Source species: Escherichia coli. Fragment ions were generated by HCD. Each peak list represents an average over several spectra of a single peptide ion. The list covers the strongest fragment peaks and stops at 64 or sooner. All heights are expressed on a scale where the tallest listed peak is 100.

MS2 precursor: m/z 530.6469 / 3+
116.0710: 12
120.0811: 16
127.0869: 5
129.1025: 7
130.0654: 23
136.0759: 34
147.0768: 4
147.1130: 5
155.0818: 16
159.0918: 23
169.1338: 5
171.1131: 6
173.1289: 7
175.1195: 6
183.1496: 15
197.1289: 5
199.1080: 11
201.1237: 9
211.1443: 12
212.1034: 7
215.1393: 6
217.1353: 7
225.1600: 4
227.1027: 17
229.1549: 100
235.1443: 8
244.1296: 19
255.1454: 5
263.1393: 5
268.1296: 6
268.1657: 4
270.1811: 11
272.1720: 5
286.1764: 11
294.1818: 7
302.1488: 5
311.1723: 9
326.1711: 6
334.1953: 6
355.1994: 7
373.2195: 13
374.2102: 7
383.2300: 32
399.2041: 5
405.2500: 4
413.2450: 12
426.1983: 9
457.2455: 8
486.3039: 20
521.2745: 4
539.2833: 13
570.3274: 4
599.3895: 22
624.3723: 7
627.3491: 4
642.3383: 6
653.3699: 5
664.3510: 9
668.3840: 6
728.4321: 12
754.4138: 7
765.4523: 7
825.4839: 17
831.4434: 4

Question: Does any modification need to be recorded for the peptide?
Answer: None.

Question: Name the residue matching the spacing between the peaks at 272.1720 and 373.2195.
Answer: Between the peaks lies a gap of 101.0475, matching threonine (T), for which the residue mass is 101.0477.

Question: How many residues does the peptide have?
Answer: It has 14 residues.

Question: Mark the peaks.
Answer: 175.1195 -> y1, 183.1496 -> a2, 211.1443 -> b2, 235.1443 -> y4-NH3^2, 255.1454 -> y2-NH3, 272.1720 -> y2, 311.1723 -> internal PNV, 373.2195 -> y3, 413.2450 -> y7^2, 426.1983 -> internal PNVD, 486.3039 -> y4, 521.2745 -> b5-H2O, 539.2833 -> b5, 599.3895 -> y5, 624.3723 -> y11-H2O^2, 728.4321 -> y6, 765.4523 -> b7, 825.4839 -> y7

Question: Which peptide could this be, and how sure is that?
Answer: LPNVDLLPELITPR - 0.99

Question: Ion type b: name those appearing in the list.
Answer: b2, b5 and b7.